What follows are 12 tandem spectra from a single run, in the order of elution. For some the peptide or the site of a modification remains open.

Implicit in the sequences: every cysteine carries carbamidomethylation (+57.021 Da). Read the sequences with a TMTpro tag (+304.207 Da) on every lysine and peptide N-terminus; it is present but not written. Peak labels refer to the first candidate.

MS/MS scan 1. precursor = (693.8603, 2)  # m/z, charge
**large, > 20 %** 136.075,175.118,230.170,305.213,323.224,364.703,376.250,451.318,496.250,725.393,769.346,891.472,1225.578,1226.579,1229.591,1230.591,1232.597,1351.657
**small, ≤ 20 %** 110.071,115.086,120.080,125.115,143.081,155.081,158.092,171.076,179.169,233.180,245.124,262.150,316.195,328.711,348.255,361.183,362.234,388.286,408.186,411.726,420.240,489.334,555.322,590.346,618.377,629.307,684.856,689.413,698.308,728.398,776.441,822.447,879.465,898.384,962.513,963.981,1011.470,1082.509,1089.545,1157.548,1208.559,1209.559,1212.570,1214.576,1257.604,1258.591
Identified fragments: 175.118 is y1 +R | 262.150 is y2 +S | 496.250 is y4 +AY | 698.308 is y6 +SN(+0.98) | 769.346 is y7 +A | 898.384 is y8 +E | 1011.470 is y9 +I | 376.250 is b1 +A | 489.334 is b2 +I | 618.377 is b3 +E | 689.413 is b4 +A | 776.441 is b5 +S | 891.472 is b6 +N(+0.98) | 962.513 is b7 +A | 158.092 is y1-NH3 | 245.124 is y2-NH3 | 408.186 is y3-NH3 | 348.255 is a1 | 684.856 is precursor-H2O++ | 136.075 is immonium Y | 305.213 is intact tag
Assignment: AIEASN(+0.98)AYSR [99%]
Molecular formula: C53[13C]7H96N14[15N]2O21
Precursor mass error: -3.7 ppm
Protein match: Laminin subunit alpha-5 (LAMA5, O15230)
Organism: Homo sapiens

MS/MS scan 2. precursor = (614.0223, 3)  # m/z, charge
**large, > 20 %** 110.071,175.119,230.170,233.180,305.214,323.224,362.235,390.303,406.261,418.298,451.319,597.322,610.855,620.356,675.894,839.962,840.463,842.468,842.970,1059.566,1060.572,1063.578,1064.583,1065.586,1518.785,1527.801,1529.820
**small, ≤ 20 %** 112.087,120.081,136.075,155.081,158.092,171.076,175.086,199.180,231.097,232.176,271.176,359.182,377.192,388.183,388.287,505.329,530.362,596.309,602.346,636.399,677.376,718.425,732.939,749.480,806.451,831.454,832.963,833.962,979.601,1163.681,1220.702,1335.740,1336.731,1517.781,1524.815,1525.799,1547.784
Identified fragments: 175.119 is y1 +R | 377.192 is y2 +W(+15.99) | 979.601 is y5 +GKL | 1163.681 is y7 +PS | 1220.702 is y8 +G | 610.855 is y8++ | 1335.740 is y9 +D | 406.261 is b1 +T | 505.329 is b2 +V | 620.356 is b3 +D | 677.376 is b4 +G | 675.894 is b8++ | 158.092 is y1-NH3 | 359.182 is y2-H2O | 602.346 is b3-H2O | 112.087 is immonium R-NH3 | 305.214 is intact tag
Assignment: TVDGPSGKLW(+15.99)R [90%]
Molecular formula: C70[13C]14H136N18[15N]4O23
Precursor mass error: -2.7 ppm
Protein match: Glyceraldehyde-3-phosphate dehydrogenase (GAPDH, P04406)
Organism: Homo sapiens

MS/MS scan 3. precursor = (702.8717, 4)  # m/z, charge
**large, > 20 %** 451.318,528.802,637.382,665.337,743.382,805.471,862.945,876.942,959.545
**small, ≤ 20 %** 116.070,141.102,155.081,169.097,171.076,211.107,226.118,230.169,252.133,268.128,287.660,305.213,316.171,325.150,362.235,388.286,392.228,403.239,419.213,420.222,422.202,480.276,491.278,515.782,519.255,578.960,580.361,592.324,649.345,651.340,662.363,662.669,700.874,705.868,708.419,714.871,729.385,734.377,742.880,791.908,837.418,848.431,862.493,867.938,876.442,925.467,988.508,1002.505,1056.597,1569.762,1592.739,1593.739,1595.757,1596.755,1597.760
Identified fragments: 451.318 is y1 +K | 580.361 is y2 +E | 637.382 is y3 +G | 708.419 is y4 +A | 805.471 is y5 +P | 403.239 is y5++ | 862.493 is y6 +G | 959.545 is y7 +P | 480.276 is y7++ | 1056.597 is y8 +P | 528.802 is y8++ | 662.363 is y11++ +PP(+15.99)G | 362.235 is b1 +G | 491.278 is b2 +E | 592.324 is b3 +T | 649.345 is b4 +G | 515.782 is b8++ | 665.337 is b11++ +P(+15.99)GE | 714.871 is b12++ +V | 743.382 is b13++ +G | 791.908 is b14++ +P | 848.431 is b15++ +P(+15.99) | 876.942 is b16++ +G | 925.467 is b17++ +P | 1002.505 is b19++ +PG | 705.868 is b12-H2O++ | 734.377 is b13-H2O++ | 867.938 is b16-H2O++ | 141.102 is internal PA-CO | 155.081 is internal GP | 169.097 is internal PA | 171.076 is internal P(+15.99)G | 211.107 is internal PP(+15.99) | 226.118 is internal GPA | 252.133 is internal GPP | 268.128 is internal GPP(+15.99) | 325.150 is internal GPP(+15.99)G | 420.222 is internal PPGPA | 422.202 is internal P(+15.99)GPPG | 519.255 is internal PP(+15.99)GPPG | 305.213 is intact tag
Assignment: GETGPAGRP(+15.99)GEVGPP(+15.99)GPPGPAGEK [70%]

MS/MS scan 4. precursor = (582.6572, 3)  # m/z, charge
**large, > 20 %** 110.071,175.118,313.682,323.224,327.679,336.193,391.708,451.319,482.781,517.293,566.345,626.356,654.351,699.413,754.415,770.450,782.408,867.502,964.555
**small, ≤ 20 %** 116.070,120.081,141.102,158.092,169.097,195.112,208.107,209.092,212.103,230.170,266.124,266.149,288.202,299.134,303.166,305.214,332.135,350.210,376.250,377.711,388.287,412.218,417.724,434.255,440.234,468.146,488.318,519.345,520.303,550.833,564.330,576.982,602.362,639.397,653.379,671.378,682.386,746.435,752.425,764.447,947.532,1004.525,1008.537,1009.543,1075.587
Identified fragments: none
Assignment: unknown

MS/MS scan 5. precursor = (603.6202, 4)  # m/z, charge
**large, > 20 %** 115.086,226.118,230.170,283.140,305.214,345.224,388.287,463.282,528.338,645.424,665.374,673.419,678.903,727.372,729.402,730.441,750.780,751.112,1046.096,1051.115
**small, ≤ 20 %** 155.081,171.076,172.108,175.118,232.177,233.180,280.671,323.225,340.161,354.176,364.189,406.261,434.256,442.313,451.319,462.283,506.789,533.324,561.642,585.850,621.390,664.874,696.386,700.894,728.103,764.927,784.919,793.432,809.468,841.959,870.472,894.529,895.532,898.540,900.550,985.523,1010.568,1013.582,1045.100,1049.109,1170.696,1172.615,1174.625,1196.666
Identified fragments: 451.319 is y1 +K | 442.313 is y2++ +K | 528.338 is y4++ +GD | 1170.696 is y5 +N(+0.98) | 585.850 is y5++ | 434.256 is b1 +E | 533.324 is b2 +V | 696.386 is b3 +Y | 809.468 is b4 +I | 621.390 is b5++ +K | 678.903 is b6++ +N(+0.98) | 764.927 is b8++ +GD | 406.261 is a1 | 305.214 is intact tag
Assignment: EVYIKN(+0.98)GDKK [90%]
Molecular formula: C85[13C]28H187N17[15N]8O30
Precursor mass error: -2.5 ppm
Protein match: Complement factor B (CFB, P00751)
Organism: Homo sapiens

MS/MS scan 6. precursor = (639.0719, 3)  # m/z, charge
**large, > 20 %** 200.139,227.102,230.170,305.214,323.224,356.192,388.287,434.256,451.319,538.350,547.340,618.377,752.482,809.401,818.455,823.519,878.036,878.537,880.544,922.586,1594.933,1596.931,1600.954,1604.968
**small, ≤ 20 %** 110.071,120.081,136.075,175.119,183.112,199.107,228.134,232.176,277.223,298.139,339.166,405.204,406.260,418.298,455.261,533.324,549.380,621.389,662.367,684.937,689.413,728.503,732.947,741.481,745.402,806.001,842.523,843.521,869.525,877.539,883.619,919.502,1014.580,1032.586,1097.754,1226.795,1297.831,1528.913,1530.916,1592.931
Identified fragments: 451.319 is y1 +K | 883.619 is y2 +K | 1097.754 is y4 +TI | 549.380 is y4++ | 1226.795 is y5 +Q(+0.98) | 1297.831 is y6 +A | 684.937 is y7++ +A | 741.481 is y8++ +L | 434.256 is b1 +E | 547.340 is b2 +L | 618.377 is b3 +A | 689.413 is b4 +A | 818.455 is b5 +Q(+0.98) | 919.502 is b6 +T | 1032.586 is b7 +I | 732.947 is b8++ +K | 1014.580 is b7-H2O | 406.260 is a1 | 305.214 is intact tag
Assignment: ELAAQ(+0.98)TIKK [99%]
Molecular formula: C68[13C]21H154N14[15N]6O24
Precursor mass error: -1.7 ppm
Protein match: Inter-alpha-trypsin inhibitor heavy chain H1 (ITIH1, P19827)
Organism: Homo sapiens

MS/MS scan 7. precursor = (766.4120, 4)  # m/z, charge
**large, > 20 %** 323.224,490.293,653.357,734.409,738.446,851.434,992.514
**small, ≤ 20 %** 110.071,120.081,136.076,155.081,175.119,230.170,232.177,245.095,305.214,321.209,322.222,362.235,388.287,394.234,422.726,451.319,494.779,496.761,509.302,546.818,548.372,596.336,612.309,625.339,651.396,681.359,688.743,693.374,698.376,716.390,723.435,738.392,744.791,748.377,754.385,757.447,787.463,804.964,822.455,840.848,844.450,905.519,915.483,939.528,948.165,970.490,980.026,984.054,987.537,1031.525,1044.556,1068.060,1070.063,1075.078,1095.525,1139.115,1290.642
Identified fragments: 175.119 is y1 +R | 625.339 is y6 | 754.385 is y7 +E | 851.434 is y8 +P | 1095.525 is y10 +PM(+15.99) | 362.235 is b1 +G | 490.293 is b2 +Q | 787.463 is b5 +PLS | 723.435 is b8++ +PEK | 804.964 is b9++ +Y | 984.054 is b13++ | 1031.525 is y10-CH4SO | 1290.642 is y13-CH4SO | 939.528 is b12-H2O++ | 136.076 is immonium Y | 305.214 is intact tag
Assignment: GQPLSPEKYVTSAPM(+15.99)PEPQAPGR isolated at M+1 [75%] / GQPLSPEKYVTSAP(+15.99)MPEPQAPGR isolated at M+1 [15%]
Localization is not certain.
Protein match: Immunoglobulin heavy constant mu (IGHM, P01871)
Organism: Homo sapiens

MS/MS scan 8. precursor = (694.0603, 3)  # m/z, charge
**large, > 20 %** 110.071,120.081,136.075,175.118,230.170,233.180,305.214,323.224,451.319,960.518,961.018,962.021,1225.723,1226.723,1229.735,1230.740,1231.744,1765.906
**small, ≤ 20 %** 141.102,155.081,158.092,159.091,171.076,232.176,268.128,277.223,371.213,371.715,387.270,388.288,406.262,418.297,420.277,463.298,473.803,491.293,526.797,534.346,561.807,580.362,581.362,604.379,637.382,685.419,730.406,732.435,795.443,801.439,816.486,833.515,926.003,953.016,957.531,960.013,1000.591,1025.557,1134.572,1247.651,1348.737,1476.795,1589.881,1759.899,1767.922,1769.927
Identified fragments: 451.319 is y1 +K | 580.362 is y2 +E | 833.515 is y4 +PR | 473.803 is y5++ +L | 1348.737 is y9 | 1476.795 is y10 +Q | 1589.881 is y11 +L | 795.443 is y11++ | 491.293 is b1 +W | 604.379 is b2 +L | 732.435 is b3 +Q | 1134.572 is b7 | 1247.651 is b8 +L | 816.486 is y4-NH3 | 463.298 is a1 | 159.091 is immonium W | 305.214 is intact tag
Assignment: WLQGSQ(+0.98)ELPREK [95%]
Molecular formula: C81[13C]14H152N20[15N]4O27
Precursor mass error: -0.9 ppm

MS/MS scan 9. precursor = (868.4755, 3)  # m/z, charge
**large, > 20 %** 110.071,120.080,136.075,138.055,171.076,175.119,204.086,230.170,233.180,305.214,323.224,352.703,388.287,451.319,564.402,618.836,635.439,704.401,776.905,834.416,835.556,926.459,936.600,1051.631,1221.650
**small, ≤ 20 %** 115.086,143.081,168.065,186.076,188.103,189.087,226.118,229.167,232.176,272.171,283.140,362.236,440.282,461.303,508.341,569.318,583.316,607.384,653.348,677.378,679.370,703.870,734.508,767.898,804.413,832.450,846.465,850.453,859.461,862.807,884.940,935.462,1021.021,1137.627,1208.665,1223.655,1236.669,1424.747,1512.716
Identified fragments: 451.319 is y1 +K | 564.402 is y2 +L | 635.439 is y3 +A | 734.508 is y4 +V | 835.556 is y5 +T | 936.600 is y6 +T | 1051.631 is y7 +D | 850.453 is y14++ | 704.401 is b3 +QRN(+0.98) | 352.703 is b3++ | 583.316 is b8++ | 1236.669 is b9 +A | 618.836 is b9++ | 1424.747 is b11 +ST | 776.905 is b12++ +Q | 834.416 is b13++ +D | 884.940 is b14++ +T | 935.462 is b15++ +T | 653.348 is b10-H2O++ | 703.870 is b11-H2O++ | 767.898 is b12-H2O++ | 926.459 is b15-H2O++ | 1208.665 is a9 | 862.807 is precursor-NH3+++ | 171.076 is internal ST-H2O | 189.087 is internal ST | 120.080 is immonium F | 305.214 is intact tag
Assignment: QRN(+0.98)SLGGFASTQDTTVALK [95%] / Q(+0.98)RNSLGGFASTQDTTVALK [5%]
Localization is not certain.
Molecular formula: C100[13C]14H189N27[15N]4O37
Precursor mass error: -6.3 ppm
Protein match: CD109 antigen (CD109, Q6YHK3)
Organism: Homo sapiens

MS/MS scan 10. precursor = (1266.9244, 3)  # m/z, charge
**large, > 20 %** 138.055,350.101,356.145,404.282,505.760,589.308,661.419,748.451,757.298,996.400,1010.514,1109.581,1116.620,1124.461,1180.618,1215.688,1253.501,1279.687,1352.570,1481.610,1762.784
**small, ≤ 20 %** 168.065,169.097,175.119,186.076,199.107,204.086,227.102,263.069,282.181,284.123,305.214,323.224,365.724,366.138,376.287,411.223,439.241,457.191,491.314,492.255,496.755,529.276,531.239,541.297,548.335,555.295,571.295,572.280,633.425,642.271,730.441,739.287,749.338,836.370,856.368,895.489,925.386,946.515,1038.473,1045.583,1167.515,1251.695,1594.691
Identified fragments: 175.119 is y1 +R | 492.255 is y4 +PGY | 589.308 is y5 +P | 749.338 is y6 +C | 836.370 is y7 +S | 996.400 is y8 +C | 1124.461 is y9 +Q | 1253.501 is y10 +E | 1352.570 is y11 +V | 1481.610 is y12 +E | 1594.691 is y13 +L | 1762.784 is y15 +PA | 404.282 is b1 +V | 491.314 is b2 +S | 548.335 is b3 +G | 661.419 is b4 +I | 748.451 is b5 +S | 895.489 is b6 +M(+15.99) | 1010.514 is b7 +D | 1109.581 is b8 +V | 1180.618 is b9 +A | 1279.687 is b10 +V | 572.280 is y5-NH3 | 730.441 is b5-H2O | 946.515 is b7-CH4SO | 1045.583 is b8-CH4SO | 1116.620 is b9-CH4SO | 1215.688 is b10-CH4SO | 376.287 is a1 | 633.425 is a4 | 1251.695 is a10 | 169.097 is internal PA | 199.107 is internal PE-CO | 227.102 is internal PE | 263.069 is internal M(+15.99)D | 282.181 is internal PAL | 284.123 is internal DPA | 350.101 is internal SM(+15.99)D | 356.145 is internal PEE | 411.223 is internal PALE | 457.191 is internal PEET | 642.271 is internal PEETGQ | 305.214 is intact tag
Assignment: VSGISM(+15.99)DVAVPEETGQDPALEVEQCSCPPGYR isolated at M+1 [99%]
Molecular formula: C153[13C]7H254N40[15N]2O58S3
Protein match: Basement membrane-specific heparan sulfate proteoglycan core protein (HSPG2, P98160)
Organism: Homo sapiens

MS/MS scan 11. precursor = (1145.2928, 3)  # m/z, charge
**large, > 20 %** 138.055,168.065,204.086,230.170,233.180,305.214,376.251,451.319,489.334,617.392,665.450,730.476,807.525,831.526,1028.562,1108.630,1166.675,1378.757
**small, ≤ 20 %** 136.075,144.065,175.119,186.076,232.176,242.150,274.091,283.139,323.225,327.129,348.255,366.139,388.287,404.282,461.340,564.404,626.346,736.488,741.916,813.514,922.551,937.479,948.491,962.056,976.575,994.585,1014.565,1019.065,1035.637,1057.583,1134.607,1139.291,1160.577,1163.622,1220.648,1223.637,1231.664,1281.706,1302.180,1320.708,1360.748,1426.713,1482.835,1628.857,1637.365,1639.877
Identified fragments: 451.319 is y1 +K | 564.404 is y2 +L | 665.450 is y3 +T | 736.488 is y4 +A | 807.525 is y5 +A | 922.551 is y6 +D | 1035.637 is y7 +I | 1166.675 is y8 +M | 1281.706 is y9 +N(+0.98) | 1378.757 is y10 +P | 1057.583 is y14++ | 1163.622 is y16++ +PD | 1220.648 is y17++ +N | 1302.180 is y18++ +Y | 376.251 is b1 +A | 489.334 is b2 +I | 617.392 is b3 +Q | 730.476 is b4 +L | 831.526 is b5 +T | 994.585 is b6 +Y | 1108.630 is b7 +N | 1320.708 is b9 +PD | 1028.562 is b13++ | 1134.607 is b15++ +PN(+0.98) | 1360.748 is y10-H2O | 813.514 is b5-H2O | 976.575 is b6-H2O | 348.255 is a1 | 461.340 is a2 | 1139.291 is precursor-H2O+++ | 242.150 is internal IQ | 327.129 is internal NPD | 948.491 is internal PDESSK | 136.075 is immonium Y | 305.214 is intact tag
Assignment: AIQLTYNPDESSKPN(+0.98)MIDAATLK [99%]
Molecular formula: C133[13C]21H252N30[15N]6O48S
Precursor mass error: -1.9 ppm
Protein match: Fibrinogen gamma chain (FGG, P02679)
Organism: Homo sapiens

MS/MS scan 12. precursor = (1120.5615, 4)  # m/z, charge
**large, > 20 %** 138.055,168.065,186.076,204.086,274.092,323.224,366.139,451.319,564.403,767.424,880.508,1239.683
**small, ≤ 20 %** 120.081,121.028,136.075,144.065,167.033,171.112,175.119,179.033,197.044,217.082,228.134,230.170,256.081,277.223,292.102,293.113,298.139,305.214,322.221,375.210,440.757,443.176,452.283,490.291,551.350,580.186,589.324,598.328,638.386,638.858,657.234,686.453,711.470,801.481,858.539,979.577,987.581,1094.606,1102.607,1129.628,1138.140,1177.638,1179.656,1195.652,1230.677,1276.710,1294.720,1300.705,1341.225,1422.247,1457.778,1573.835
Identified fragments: 451.319 is y1 +K | 564.403 is y2 +L | 711.470 is y3 +F | 858.539 is y4 +F | 987.581 is y5 +E | 1102.607 is y6 +D | 1300.705 is y8 +PT | 452.283 is b1 +F | 551.350 is b2 +V | 638.386 is b3 +S | 767.424 is b4 +E | 880.508 is b5 +I | 979.577 is b6 +V | 1094.606 is b7 +D | 1195.652 is b8 +T | 1294.720 is b9 +V | 1457.778 is b10 +Y | 1177.638 is b8-H2O | 1276.710 is b9-H2O | 443.176 is internal PTDE | 120.081 is immonium F | 136.075 is immonium Y | 305.214 is intact tag
Assignment: FVSEIVDTVYEDGDSIQVGLVQYN(+0.98)SDPTDEFFLK isolated at M+1 [70%] / FVSEIVDTVYEDGDSIQ(+0.98)VGLVQYNSDPTDEFFLK isolated at M+1 [20%]
Protein match: Collagen alpha-3(VI) chain (COL6A3, P12111)
Organism: Homo sapiens

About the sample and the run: Species: Homo sapiens. The proteins had been digested by trypsin. Data were collected with HCD fragmentation on Orbitrap Exploris 480.